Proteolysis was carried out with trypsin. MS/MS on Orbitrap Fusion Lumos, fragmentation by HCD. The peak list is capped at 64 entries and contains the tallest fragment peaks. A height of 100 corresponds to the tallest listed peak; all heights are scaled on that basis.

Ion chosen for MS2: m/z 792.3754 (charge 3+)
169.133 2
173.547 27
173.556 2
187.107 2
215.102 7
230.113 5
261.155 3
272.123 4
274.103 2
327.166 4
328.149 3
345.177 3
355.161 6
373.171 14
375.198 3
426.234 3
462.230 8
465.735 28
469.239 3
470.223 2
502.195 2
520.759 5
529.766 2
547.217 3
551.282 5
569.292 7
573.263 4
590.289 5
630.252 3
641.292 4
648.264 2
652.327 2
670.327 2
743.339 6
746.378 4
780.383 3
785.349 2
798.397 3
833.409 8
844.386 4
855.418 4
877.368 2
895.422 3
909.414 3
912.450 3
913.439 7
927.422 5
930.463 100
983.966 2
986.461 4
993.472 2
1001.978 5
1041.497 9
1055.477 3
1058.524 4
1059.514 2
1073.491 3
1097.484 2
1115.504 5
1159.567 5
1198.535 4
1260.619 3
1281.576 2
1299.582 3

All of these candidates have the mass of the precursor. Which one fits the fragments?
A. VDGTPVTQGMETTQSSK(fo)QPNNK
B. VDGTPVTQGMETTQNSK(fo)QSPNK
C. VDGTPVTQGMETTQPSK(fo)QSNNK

C
Matched b and y ions stand at 18 for A, 17 for B and 22 for C.

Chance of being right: 0.90
Assignments: 930.463: y8, 465.735: y8(2+), 373.171: b4, 1041.497: y9-NH3, 462.230: y4, 833.409: y7, 913.439: y8-NH3, 569.292: b6, 215.102: b2, 355.161: b4-H2O, 230.113: internal TQ, 590.289: y5, 520.759: y9-H2O(2+), 1001.978: y18(2+), 1115.504: b11, 1159.567: y10, 551.282: b6-H2O, 855.418: b9, 746.378: y6, 1058.524: y9, 844.386: y15-H2O(2+), 1198.535: b12-H2O, 986.461: b10, 573.263: y5-NH3, 272.123: b3, 327.166: internal TQP, 426.234: internal PVTQ, 1260.619: y11, 912.450: y8-H2O, 780.383: b8-H2O, 375.198: y3, 345.177: a4, 469.239: internal QPSK(fo), 261.155: y2, 798.397: b8, 1299.582: b13-H2O, 274.103: internal DGT, 993.472: y18-NH3(2+), 652.327: b7-H2O, 529.766: y9(2+), 470.223: b5, 1097.484: b11-H2O, 187.107: a2